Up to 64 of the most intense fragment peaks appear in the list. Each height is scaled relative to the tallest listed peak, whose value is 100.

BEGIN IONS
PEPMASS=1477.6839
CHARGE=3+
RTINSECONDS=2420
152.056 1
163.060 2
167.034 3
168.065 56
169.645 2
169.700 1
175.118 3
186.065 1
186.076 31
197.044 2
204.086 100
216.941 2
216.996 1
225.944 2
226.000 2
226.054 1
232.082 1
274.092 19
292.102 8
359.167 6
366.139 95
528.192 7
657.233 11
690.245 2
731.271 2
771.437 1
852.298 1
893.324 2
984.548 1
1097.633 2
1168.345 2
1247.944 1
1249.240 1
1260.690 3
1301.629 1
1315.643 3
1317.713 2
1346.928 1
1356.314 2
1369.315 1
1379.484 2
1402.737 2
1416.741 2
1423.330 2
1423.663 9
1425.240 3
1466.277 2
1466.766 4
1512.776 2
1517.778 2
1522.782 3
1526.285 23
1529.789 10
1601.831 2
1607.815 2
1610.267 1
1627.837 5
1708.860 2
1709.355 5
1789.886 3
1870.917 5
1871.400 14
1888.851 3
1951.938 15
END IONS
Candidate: RSDSVILNVLYGPDAPTISPLNTSYR plus an N-glycan near 1582 Da; its composition is open, taking the precursor as the M+1 isotope peak
ID confidence: 0.90
Next best: none found
Observed mass: 4430.030 Da
Labelled peaks:
mz,ion
204.086,HexNAc oxonium
366.139,HexHexNAc oxonium
168.065,HexNAc-2H2O oxonium
186.076,HexNAc-H2O oxonium
1526.285,Y1++
1529.789,b14+
528.192,Hex2HexNAc oxonium
359.167,b3+
1627.837,Y2++
1709.355,Y3++ M+1
1870.917,Y5++
1260.690,b11+
1789.886,Y4++
175.118,y1+
1708.860,Y3++
1097.633,b10+
1317.713,b12+
1512.776,b14-NH3+
984.548,b9+
771.437,b7+

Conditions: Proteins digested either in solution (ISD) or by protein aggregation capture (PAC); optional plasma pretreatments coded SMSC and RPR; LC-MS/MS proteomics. Protein digestion was performed with trypsin. Fragment ions were generated by HCD.